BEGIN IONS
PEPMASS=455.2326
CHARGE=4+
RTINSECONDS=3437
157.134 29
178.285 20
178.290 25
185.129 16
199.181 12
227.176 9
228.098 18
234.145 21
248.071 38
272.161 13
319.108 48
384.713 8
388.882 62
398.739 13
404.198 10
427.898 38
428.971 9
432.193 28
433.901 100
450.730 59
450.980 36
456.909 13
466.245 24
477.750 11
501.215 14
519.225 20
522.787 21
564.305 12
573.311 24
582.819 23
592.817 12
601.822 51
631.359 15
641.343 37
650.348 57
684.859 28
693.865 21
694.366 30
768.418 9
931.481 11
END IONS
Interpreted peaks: y11^3 = 433.901, p-18^4 = 450.730, y11^2 = 650.348, y10^2 = 601.822, b3 = 319.108, b2 = 248.071, y11-18^2 = 641.343, p-17^4 = 450.980, y12^2 isotope = 694.366, internal AI-28 = 157.134, y12-18^2 = 684.859, b4 = 432.193, y7^2 = 466.245, y9^2 = 573.311, y12^2 = 693.865, y8^2 = 522.787, y2 = 234.145, b5 = 519.225, internal AI = 185.129, y5 = 631.359, b5-18 = 501.215, internal AIS = 272.161, y10-18^2 = 592.817, y9-18^2 = 564.305, y7 = 931.481, a4 = 404.198, y6 = 768.418, y6^2 = 384.713
Possible identities:
1. SC[Carbamidomethyl]AISPGTLYHHFISK (confidence 99%)
Modified residues: carbamidomethylation on C2 | Calculated monoisotopic mass: 1816.8930 Da | Error: +4.5 ppm | Share of listed intensity explained: 76% | Protein match: HTH-type transcriptional regulator UidR (uidR, P0ACT8) | Organism: Escherichia coli

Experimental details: Taxon: Escherichia coli. Whole-cell cross-linking of E. coli, RpoB pull-down, digestion, peptide size-exclusion chromatography fractionation; LC-MS/MS on Orbitrap Fusion Lumos. Experimental condition: fraction: peptide SEC fraction 11. The digest was prepared with trypsin. MS/MS on Orbitrap Fusion Lumos, fragmentation by HCD.